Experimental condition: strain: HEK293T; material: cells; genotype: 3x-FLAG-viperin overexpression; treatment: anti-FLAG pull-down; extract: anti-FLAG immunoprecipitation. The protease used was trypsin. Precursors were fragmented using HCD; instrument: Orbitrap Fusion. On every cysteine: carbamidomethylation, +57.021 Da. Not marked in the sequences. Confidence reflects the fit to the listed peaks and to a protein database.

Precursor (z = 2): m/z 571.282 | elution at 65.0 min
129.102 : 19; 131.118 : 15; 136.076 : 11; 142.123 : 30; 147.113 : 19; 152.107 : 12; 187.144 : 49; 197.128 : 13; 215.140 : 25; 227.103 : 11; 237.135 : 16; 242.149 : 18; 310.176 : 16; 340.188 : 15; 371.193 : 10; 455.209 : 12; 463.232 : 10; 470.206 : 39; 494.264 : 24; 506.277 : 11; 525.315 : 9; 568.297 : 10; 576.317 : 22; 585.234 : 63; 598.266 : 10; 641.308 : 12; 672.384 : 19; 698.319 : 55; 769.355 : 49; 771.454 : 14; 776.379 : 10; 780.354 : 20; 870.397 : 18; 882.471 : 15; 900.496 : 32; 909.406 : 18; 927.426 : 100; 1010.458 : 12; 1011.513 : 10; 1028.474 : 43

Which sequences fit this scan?
LTGTAIDCYK
Confidence in the match: very strong

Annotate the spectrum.
147.113 is y1, 310.176 is y2, 470.206 is y3, 585.234 is y4, 698.319 is y5, 769.355 is y6, 870.397 is y7, 927.426 is y8, 1028.474 is y9, 215.140 is b2, 129.102 is y1-H2O, 909.406 is y8-H2O, 455.209 is y8-H2O^2+, 1010.458 is y9-H2O, 197.128 is b2-H2O, 187.144 is a2, 136.076 is immonium Y

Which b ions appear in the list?
b2.

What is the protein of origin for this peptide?
Pre-mRNA-splicing factor 38A (PRPF38A, Q8NAV1), residues 109 to 118.